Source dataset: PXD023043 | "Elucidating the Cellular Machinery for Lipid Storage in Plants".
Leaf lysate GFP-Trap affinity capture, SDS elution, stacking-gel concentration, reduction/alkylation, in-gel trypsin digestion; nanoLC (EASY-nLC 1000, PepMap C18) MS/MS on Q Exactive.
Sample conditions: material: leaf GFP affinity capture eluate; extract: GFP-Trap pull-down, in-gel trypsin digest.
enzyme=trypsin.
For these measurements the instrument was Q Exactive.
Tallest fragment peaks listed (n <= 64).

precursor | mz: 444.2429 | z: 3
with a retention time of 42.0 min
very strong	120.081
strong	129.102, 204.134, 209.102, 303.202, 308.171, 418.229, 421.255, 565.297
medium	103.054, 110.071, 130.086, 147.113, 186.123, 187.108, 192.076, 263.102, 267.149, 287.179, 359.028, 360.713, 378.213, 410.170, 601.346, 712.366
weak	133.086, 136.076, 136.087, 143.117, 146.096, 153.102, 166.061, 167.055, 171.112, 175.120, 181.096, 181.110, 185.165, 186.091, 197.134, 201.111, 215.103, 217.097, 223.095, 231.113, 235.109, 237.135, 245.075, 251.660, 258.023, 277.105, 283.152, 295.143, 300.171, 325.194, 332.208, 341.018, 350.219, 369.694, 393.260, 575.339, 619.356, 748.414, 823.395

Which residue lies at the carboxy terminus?
Lysine (K)

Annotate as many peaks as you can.
| m/z | ion |
|---|---|
| 110.071 | immonium H |
| 120.081 | immonium F |
| 129.102 | y1-H2O |
| 130.086 | y1-NH3 |
| 147.113 | y1 |
| 181.110 | a2 |
| 186.123 | y2-H2O |
| 187.108 | y2-NH3 |
| 204.134 | y2 |
| 209.102 | b2 |
| 215.103 | int DV |
| 235.109 | int FD-CO |
| 237.135 | int HV |
| 263.102 | int FD |
| 267.149 | int FF-CO |
| 283.152 | y5++ |
| 295.143 | int FF |
| 303.202 | y3 |
| 308.171 | b3 |
| 350.219 | int HVL |
| 393.260 | a4 |
| 410.170 | int FFD |
| 418.229 | y4 |
| 421.255 | b4 |
| 565.297 | y5 |
| 601.346 | b6-H2O |
| 619.356 | b6 |
| 712.366 | y6 |
| 748.414 | b7-H2O |

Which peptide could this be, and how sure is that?
AHVLPTFFDVGK - almost certain

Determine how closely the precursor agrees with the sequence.
The expected m/z is 444.2433, making the error -0.9 ppm.

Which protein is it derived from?
glutamate synthase (ferredoxin) (LOC104241431, A0A1U7Y601, Nicotiana sylvestris), residues 669 to 680; the same sequence is also encoded elsewhere (other genes: 2).

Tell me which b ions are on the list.
b2, b3, b4 and b6.

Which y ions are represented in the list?
y1, y2, y3, y4, y5 and y6.